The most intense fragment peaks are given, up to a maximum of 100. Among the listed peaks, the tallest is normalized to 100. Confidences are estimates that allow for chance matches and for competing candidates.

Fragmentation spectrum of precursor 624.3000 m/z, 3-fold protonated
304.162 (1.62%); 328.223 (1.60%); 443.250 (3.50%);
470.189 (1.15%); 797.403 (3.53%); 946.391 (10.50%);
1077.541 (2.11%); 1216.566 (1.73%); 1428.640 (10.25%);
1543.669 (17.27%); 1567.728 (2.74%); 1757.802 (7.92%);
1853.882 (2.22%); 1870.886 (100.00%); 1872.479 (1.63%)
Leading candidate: IK[+86.0368]DPDAAKPEDWDER
Confidence: 85%
Lower-ranked matches: none of these (prob. 15%)
Modifications: hydroxyisobutyrylation on K2
Calculated mass: 1869.8745 Da
Precursor error: +2.0 ppm
Matched intensity: 96%
Cleavages seen: 7 of 14
Protein: Calreticulin (Calr, P14211)
Precursor neutral mass: 1869.878 Da
Order not shown by the fragments: P4-D5, P9-D13, E14-R15
Peaks accounted for: 304.162 = y2; 946.391 = y7; 1216.566 = y10; 1428.640 = y12; 1543.669 = y13; 1757.802 = y14; 328.223 = b2; 443.250 = b3; 797.403 = b7; 1567.728 = b13; 1870.886 = precursor

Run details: Sample: Mus musculus. The sample: material: kidney. Enzyme used for proteolysis: trypsin. The measurements were made on timsTOF Pro. Fragment peaks have been charge-reduced to 1+ wherever their charge could be determined.